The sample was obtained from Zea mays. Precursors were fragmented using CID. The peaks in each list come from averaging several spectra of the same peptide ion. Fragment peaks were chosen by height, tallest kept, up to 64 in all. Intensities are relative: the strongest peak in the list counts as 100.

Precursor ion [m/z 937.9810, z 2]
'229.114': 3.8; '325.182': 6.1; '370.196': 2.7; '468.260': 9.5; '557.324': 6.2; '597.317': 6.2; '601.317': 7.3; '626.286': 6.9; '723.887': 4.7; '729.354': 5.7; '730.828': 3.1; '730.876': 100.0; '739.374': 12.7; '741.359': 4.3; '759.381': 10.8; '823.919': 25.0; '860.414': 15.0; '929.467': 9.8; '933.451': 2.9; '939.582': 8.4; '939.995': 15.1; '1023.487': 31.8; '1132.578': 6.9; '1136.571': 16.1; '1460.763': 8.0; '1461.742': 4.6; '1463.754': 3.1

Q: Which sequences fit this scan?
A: DLWPNLLYTYQVGHR - firm, 99%

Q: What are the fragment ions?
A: 730.876 y12^2+, 1023.487 y8, 823.919 y13^2+, 1136.571 y9, 860.414 y7, 739.374 b6, 759.381 y6, 929.467 prec-NH3^2+, 468.260 y4, 1460.763 y12, 626.286 b5, 325.182 int PNL, 1461.742 y12 isotope, 229.114 b2